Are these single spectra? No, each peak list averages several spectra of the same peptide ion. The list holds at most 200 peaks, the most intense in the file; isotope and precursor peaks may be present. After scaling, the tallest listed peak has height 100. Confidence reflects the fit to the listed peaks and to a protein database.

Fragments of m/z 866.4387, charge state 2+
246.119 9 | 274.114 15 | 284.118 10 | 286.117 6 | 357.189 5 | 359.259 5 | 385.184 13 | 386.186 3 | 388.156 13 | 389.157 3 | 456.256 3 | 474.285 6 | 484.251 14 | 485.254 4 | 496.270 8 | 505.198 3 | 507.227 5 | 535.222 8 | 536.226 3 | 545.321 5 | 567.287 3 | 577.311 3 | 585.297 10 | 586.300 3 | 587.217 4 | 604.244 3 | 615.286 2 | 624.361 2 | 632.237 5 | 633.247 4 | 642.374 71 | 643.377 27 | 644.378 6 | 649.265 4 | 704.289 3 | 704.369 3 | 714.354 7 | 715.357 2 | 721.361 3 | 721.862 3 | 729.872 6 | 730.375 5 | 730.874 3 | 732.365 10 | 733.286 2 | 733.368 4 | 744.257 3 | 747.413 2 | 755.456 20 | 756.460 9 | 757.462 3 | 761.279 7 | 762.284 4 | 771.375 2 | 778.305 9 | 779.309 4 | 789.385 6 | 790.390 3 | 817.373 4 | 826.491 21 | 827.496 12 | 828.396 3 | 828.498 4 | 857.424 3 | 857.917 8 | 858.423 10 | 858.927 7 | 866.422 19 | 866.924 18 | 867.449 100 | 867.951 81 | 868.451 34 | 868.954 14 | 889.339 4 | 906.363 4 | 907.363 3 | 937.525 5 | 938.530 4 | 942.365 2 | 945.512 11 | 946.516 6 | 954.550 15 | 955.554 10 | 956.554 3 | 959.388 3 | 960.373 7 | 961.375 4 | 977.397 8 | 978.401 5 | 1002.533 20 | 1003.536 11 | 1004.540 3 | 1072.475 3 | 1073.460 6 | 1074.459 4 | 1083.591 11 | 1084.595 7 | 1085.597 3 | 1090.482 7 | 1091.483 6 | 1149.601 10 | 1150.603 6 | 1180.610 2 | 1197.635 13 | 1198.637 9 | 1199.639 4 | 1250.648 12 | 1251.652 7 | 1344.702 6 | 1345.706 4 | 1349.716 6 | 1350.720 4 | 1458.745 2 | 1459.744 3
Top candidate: SWNFNEQALPADLVK, firm, 99%
Calculated mass: 1730.8628 Da | Intensity explained: 55% | Backbone bonds with an ion: 11 of 14
Assigned peaks:
246.119: a2
274.114: b2
284.118: internal-PAD
359.259: y3
388.156: b3
389.157: b3+i
474.285: y4
496.270: internal-PADLV
505.198: internal-NFNE
507.227: a4
535.222: b4
536.226: b4+i
545.321: y5
624.361: y6-H2O
632.237: b5-NH3
633.247: b5-NH3+i
642.374: y6
643.377: y6+i
644.378: y6+2i
649.265: b5
721.361: y13-NH3(2+)
721.862: y13-NH3(2+)+i
729.872: y13(2+)
730.375: y13(2+)+i
730.874: y13(2+)+2i
755.456: y7
756.460: y7+i
757.462: y7+2i
761.279: b6-NH3
762.284: b6-NH3+i
778.305: b6
779.309: b6+i
826.491: y8
827.496: y8+i
828.498: y8+2i
857.424: prec-H2O(2+)
857.917: prec-NH3(2+)
858.423: prec-NH3(2+)+i
858.927: prec-NH3(2+)+2i
866.422: prec(2+)
866.924: prec(2+)+i
889.339: b7-NH3
906.363: b7
907.363: b7+i
937.525: y9-NH3
938.530: y9-NH3+i
954.550: y9
955.554: y9+i
956.554: y9+2i
959.388: b8-H2O
960.373: b8-NH3
961.375: b8-NH3+i
977.397: b8
978.401: b8+i
1072.475: b9-H2O
1073.460: b9-NH3
1074.459: b9-NH3+i
1083.591: y10
1084.595: y10+i
1085.597: y10+2i
1090.482: b9
1091.483: b9+i
1180.610: y11-NH3
1197.635: y11
1198.637: y11+i
1199.639: y11+2i
1344.702: y12
1345.706: y12+i
1458.745: y13
1459.744: y13+i

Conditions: Sample: Zea mays. Fragmentation type: CID.